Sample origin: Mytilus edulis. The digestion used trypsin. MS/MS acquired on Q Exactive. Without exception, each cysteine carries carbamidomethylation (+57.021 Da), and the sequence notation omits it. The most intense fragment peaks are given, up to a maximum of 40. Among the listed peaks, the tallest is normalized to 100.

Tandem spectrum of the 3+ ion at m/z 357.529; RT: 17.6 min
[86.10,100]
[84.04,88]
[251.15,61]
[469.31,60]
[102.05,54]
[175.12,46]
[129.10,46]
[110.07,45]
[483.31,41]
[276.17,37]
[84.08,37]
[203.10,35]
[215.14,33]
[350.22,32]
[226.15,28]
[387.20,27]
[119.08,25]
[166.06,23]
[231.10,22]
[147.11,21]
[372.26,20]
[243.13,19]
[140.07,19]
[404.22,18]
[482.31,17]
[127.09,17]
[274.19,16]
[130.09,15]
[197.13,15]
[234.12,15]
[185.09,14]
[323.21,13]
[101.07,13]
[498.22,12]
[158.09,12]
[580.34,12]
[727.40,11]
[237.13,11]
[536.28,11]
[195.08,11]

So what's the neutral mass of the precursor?
The neutral mass is 1069.565 Da, from (m/z − 1.00728) × 3.

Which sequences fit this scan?
1. TELEEPPKK, very high, 99%

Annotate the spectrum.
86.10 is Imm-L/I, 84.04 is Imm-E-H2O, 469.31 is y4, 102.05 is Imm-E, 129.10 is y1-H2O, 84.08 is Imm-K-NH3, 203.10 is a2, 231.10 is b2, 147.11 is y1, 372.26 is y3, 130.09 is y1-NH3, 323.21 is internal PPK, 580.34 is y5-H2O, 727.40 is y6